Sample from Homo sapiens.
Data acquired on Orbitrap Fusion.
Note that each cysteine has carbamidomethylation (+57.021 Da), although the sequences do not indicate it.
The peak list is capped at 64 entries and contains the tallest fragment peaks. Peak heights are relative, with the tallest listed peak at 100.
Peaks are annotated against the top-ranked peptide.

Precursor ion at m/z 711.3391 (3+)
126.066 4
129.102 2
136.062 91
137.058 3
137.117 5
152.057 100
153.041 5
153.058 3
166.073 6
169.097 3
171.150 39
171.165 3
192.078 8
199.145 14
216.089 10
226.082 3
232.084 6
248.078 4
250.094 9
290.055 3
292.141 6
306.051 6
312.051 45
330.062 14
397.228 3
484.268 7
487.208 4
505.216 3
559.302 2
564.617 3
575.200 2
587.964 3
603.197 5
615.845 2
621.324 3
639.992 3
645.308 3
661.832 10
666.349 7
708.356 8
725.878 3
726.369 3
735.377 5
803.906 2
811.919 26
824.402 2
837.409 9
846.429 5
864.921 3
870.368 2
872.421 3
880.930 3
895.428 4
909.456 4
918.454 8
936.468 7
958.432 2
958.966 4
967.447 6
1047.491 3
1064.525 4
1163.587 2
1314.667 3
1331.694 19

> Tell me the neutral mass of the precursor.
From (m/z − 1.00728) × 3 we get 2130.995 Da.

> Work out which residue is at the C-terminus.
K (lysine).

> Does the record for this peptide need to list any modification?
Yes, the peptide bears phosphorylation on S5 and a heavy SILAC label on K21.

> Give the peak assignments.
y4	397.228
y5 +S	484.268
y6 +H	621.324
y7 +S	708.356
y8 +E	837.409
y9 +V	936.468
y10 +Q	1064.525
y11 +V	1163.587
y13 +PA	1331.694
y13²⁺	666.349
y16²⁺ +PGH	811.919
y17²⁺ +S(+79.97)	895.428
y19²⁺ +GS	967.447
b2 +VV	199.145
y1-H2O	137.117
y9-H2O	918.454
y10-NH3	1047.491
y13-NH3	1314.667
y14-H2O²⁺	725.878
y14-NH3²⁺	726.369
y17-H3PO4²⁺	846.429
y19-H2O²⁺	958.432
a2	171.150
internal-PGH	292.141
internal-PGHPAV	559.302

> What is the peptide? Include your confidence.
* VVGSS(+79.97)PGHPAVQVESHSGGQK(+8.01) - 98%

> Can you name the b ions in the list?
b2.

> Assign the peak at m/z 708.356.
m/z: 708.356 | Ion: y7 | Description: the last 7 residues (SHSGGQK), charge 1+

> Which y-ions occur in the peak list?
y4, y5, y6, y7, y8, y9, y10, y11, y13, y16, y17 and y19.

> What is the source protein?
BRD4-interacting chromatin-remodeling complex-associated protein-like (BICRAL, Q6AI39), residues 671 to 691.